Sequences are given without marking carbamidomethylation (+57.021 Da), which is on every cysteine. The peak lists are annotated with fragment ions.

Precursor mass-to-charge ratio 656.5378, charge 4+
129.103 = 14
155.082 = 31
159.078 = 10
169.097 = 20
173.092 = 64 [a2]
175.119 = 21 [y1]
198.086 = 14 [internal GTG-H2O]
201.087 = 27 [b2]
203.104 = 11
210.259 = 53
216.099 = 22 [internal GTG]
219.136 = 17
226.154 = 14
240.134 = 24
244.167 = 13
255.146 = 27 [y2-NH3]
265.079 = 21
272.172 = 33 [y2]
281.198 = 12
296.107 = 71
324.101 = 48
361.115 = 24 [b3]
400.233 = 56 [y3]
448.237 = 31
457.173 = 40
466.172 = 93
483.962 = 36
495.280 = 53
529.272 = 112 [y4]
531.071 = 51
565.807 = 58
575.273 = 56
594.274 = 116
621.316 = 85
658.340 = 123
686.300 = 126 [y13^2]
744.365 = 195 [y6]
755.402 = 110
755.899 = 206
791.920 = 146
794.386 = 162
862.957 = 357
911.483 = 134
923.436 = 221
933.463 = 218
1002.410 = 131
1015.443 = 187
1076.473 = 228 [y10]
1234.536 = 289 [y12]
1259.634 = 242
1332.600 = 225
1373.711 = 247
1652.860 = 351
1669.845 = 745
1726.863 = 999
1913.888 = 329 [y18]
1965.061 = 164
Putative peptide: AECYADGPKPYHGTGGSMNTEQPR
Posterior probability: 90%
Molecular formula: C109H163N33O39S2
Theoretical neutral mass: 2622.1227 Da
Precursor mass error: -0.2 ppm

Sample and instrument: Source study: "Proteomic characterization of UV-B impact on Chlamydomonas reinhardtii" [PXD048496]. Taxonomy: Chlamydomonas reinhardtii. The sample: material: cells, membrane-enriched pellet; treatment: UV-B; time: 16 h; medium: High Salt Medium. The sample was digested using trypsin. Instrument | Q Exactive HF.